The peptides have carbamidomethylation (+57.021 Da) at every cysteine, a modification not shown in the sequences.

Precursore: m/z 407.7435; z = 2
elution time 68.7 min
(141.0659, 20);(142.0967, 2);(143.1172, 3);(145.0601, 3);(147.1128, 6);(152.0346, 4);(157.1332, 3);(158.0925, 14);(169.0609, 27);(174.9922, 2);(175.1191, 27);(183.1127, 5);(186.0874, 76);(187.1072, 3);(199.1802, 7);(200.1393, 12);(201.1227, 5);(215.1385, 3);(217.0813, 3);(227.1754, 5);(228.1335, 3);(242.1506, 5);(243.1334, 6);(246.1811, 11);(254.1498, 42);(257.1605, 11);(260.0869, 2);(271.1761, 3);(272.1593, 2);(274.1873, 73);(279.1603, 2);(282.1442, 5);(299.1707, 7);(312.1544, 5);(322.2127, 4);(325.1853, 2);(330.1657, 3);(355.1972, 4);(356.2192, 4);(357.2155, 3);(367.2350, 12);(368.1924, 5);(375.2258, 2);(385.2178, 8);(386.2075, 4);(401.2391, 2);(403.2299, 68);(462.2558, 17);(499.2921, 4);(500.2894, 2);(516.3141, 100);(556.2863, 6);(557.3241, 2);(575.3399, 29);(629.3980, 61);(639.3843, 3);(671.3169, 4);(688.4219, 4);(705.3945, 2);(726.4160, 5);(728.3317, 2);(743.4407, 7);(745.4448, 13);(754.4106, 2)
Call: ANILEVR (prob. 99%)
Molecular formula: C35H63N11O11
Intensity explained: 68%
Neutral mass: 813.472 Da
Order not fixed by the main ion series: none
Peak identities: 158.0925 is a2, 169.0609 is b2-NH3, 175.1191 is y1, 186.0874 is b2, 199.1802 is internal-IL-CO, 200.1393 is internal-NI-CO, 215.1385 is internal-LE-CO, 227.1754 is internal-IL, 228.1335 is internal-NI, 243.1334 is internal-LE, 257.1605 is y2-NH3, 271.1761 is a3, 274.1873 is y2, 282.1442 is b3-NH3, 299.1707 is b3, 356.2192 is internal-ILE, 385.2178 is y3-H2O, 386.2075 is y3-NH3, 403.2299 is y3, 499.2921 is y4-NH3, 516.3141 is y4, 629.3980 is y5, 726.4160 is y6-NH3, 743.4407 is y6

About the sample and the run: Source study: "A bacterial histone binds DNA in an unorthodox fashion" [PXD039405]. Proteins were proteolysed with trypsin. Fragment ions were generated by HCD.